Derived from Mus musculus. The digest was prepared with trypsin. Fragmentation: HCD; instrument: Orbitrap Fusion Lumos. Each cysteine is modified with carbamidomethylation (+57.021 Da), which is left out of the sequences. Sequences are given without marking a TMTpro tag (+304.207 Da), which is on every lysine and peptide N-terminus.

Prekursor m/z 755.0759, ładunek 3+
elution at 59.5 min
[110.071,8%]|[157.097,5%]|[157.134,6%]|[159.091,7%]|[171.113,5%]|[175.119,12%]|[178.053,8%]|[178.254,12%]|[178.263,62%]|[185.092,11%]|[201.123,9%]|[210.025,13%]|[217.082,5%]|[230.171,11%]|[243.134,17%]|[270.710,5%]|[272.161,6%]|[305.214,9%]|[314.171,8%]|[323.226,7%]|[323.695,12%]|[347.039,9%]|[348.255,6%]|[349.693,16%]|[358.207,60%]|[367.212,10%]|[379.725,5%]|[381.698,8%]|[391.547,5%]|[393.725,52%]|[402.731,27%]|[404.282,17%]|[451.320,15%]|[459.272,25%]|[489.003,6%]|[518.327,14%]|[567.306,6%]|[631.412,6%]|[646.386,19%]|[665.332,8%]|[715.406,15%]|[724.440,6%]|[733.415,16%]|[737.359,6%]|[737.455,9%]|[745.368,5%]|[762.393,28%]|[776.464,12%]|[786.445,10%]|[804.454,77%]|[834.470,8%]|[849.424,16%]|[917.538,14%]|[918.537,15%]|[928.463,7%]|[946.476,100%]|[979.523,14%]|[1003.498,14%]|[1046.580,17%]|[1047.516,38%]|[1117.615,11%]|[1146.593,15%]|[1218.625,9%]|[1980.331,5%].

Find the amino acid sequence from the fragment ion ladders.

The precursor ion at m/z 755.0759 carries charge 3+, so its neutral mass is 2262.206 Da.

y series, C-terminal end first, starting from the mass of water plus a proton (19.018):
y1 175.119: +156.101 = R
y? 665.332: +490.213 = a stretch of undetermined residues
y? 762.393: +97.061 = P
y? 849.424: +87.031 = S
y? 946.476: +97.052 = P
y? 1047.516: +101.040 = T
y? 1146.593: +99.077 = V
Subtract the last y ion from the whole peptide (MH+): 1116.62 = a stretch of undetermined residues

Series: b; read from: N-terminus; start: a proton (1.007):
b1 404.282: +403.275 = V with the terminal +304.21
b2 518.327: +114.045 = N
b3 646.386: +128.059 = Q
b4 733.415: +87.029 = S
b5 804.454: +71.039 = A
b6 917.538: +113.084 = L/I
b7 1046.580: +129.042 = E
b8 1117.615: +71.035 = A

That gives VNQSALEAVTPSP{490.213}R; these steps do not settle the rest. Any L could be I.

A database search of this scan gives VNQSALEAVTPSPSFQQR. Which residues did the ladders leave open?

The gap of 490.213 is SFQQ, calculated 490.218.
Total: 2262.193 Da calculated, 2262.206 Da from the precursor.

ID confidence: 0.99
Fragment matches:
internal-PS-CO 157.097
internal-AV 171.113
y1+ 175.119
internal-PS 185.092
internal-VT 201.123
internal-LE 243.134
internal-SAL 272.161
cleaved tag 305.214
internal-ALE 314.171
y6++ 381.698
b1+ 404.282
b2+ 518.327
b3+ 646.386
y5+ 665.332
b4-H2O+ 715.406
b4+ 733.415
y6-NH3+ 745.368
y6+ 762.393
a5+ 776.464
b5-H2O+ 786.445
b5+ 804.454
y7+ 849.424
b6+ 917.538
b6+ M+1 918.537
y8-H2O+ 928.463
y8+ 946.476
b7+ 1046.580
y9+ 1047.516
b8+ 1117.615
y10+ 1146.593